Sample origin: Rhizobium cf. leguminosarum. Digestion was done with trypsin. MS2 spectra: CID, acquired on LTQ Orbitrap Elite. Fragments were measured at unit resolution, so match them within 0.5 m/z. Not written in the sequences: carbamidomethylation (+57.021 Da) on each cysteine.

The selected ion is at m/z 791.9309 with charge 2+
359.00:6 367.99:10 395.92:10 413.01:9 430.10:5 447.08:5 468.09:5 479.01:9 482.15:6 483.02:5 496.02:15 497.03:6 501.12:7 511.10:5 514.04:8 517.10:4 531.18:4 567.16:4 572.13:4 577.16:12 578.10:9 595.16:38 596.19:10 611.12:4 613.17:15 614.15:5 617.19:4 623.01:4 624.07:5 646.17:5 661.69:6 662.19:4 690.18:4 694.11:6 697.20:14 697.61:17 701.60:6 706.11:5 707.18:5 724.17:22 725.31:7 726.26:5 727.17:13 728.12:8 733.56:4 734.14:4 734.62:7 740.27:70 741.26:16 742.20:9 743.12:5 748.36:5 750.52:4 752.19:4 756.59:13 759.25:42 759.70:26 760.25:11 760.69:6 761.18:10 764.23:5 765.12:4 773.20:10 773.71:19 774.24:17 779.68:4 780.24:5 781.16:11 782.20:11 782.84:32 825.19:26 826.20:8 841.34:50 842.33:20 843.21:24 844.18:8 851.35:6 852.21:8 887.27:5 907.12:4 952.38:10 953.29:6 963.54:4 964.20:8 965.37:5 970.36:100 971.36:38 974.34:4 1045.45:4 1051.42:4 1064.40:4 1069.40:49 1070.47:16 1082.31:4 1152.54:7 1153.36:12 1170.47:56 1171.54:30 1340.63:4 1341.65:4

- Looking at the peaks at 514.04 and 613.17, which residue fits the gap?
  They sit 99.13 apart, and that matches valine (V) (residue mass 99.07).

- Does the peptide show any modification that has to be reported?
  No modification to report.

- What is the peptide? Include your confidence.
  GGQGLTVETPAAAAAIR (prob. 0.99)

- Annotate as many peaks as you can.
  359.00 -> y3 | 413.01 -> b5 | 430.10 -> y4 | 496.02 -> b6-18 | 501.12 -> y5 | 514.04 -> b6 | 572.13 -> y6 | 595.16 -> b7-18 | 613.17 -> b7 | 614.15 -> b7 isotope | 724.17 -> b8-18 | 740.27 -> y8 | 741.26 -> y8 isotope | 782.84 -> precursor-18^2 | 825.19 -> b9-18 | 826.20 -> b9-18 isotope | 841.34 -> y9 | 842.33 -> y9 isotope | 843.21 -> b9 | 844.18 -> b9 isotope | 952.38 -> y10-18 | 970.36 -> y10 | 971.36 -> y10 isotope | 1051.42 -> y11-18 | 1064.40 -> b12-18 | 1069.40 -> y11 | 1070.47 -> y11 isotope | 1082.31 -> b12 | 1152.54 -> y12-18 | 1153.36 -> b13 | 1170.47 -> y12 | 1171.54 -> y12 isotope | 1340.63 -> y14 | 1341.65 -> y14 isotope

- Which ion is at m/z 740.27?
  The peak at m/z 740.27 comes from y8, that is, the last 8 residues (PAAAAAIR), charge 1+.

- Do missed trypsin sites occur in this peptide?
  None.